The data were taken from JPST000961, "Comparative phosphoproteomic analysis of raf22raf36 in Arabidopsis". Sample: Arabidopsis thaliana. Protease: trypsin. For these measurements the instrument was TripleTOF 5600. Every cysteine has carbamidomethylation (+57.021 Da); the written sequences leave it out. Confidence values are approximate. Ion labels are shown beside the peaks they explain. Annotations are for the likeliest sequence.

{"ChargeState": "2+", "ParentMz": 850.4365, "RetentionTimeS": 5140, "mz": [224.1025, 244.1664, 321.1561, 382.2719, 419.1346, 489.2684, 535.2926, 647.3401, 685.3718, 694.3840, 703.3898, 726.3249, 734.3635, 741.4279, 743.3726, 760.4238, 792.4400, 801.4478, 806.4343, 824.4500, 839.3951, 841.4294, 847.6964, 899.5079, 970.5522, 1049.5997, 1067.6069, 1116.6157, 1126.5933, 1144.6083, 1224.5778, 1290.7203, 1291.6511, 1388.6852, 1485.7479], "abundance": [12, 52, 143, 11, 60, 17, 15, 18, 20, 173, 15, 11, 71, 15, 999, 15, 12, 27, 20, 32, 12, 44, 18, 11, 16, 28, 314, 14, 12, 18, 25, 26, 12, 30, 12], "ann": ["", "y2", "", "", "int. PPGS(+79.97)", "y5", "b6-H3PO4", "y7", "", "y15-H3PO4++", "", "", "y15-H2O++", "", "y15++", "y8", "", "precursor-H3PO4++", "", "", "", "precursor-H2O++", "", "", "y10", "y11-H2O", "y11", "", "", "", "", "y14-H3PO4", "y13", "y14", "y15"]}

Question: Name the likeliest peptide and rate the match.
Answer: LTPPGS(+79.97)PPILSASGTPK, 0.99